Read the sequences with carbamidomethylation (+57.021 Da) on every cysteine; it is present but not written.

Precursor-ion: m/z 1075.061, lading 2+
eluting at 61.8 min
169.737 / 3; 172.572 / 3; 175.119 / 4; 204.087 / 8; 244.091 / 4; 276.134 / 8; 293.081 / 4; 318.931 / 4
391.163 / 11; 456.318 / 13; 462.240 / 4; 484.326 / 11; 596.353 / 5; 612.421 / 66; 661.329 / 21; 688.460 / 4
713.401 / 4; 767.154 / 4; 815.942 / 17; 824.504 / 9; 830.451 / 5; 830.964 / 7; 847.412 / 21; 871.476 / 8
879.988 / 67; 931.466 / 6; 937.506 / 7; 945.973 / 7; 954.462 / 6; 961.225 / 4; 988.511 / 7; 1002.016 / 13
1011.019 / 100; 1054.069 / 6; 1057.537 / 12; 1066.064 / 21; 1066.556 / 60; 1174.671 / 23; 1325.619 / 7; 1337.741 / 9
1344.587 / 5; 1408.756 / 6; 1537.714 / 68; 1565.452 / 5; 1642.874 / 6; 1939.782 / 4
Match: FQDVSFAYPNRPDRPVLK (very high)
Mods: none
Elemental formula: C99H149N27O27
Backbone bonds with an ion: 9 of 17
Protein's organism: Homo sapiens
Marked peaks: 244.091 (internal QD) | 276.134 (b2) | 391.163 (b3) | 456.318 (y4) | 596.353 (y10^2) | 612.421 (y5) | 713.401 (y12^2) | 824.504 (y7) | 830.451 (y14^2) | 847.412 (b14^2) | 871.476 (y15-NH3^2) | 879.988 (y15^2) | 937.506 (y16^2) | 1002.016 (b17^2) | 1066.064 (prec-H2O^2) | 1066.556 (prec-NH3^2) | 1174.671 (y10-NH3) | 1325.619 (b11) | 1337.741 (y11-NH3) | 1408.756 (y12-NH3) | 1537.714 (b13) | 1642.874 (y14-NH3)

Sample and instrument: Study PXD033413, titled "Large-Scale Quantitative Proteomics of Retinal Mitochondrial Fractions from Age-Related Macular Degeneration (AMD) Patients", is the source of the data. Organism: Homo sapiens. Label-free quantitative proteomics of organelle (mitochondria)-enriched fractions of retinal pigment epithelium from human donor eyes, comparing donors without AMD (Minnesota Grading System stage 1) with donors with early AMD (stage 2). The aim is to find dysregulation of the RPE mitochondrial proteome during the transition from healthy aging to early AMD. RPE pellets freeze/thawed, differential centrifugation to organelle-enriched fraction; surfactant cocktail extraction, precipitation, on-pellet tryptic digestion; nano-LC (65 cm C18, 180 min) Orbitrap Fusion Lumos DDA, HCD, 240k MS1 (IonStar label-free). Sample conditions: material: retinal pigment epithelium, organelle-enriched fraction; clinical group: early AMD (Minnesota Grading System stage 2). Proteolysis: trypsin. Spectrometer: Orbitrap Fusion Lumos.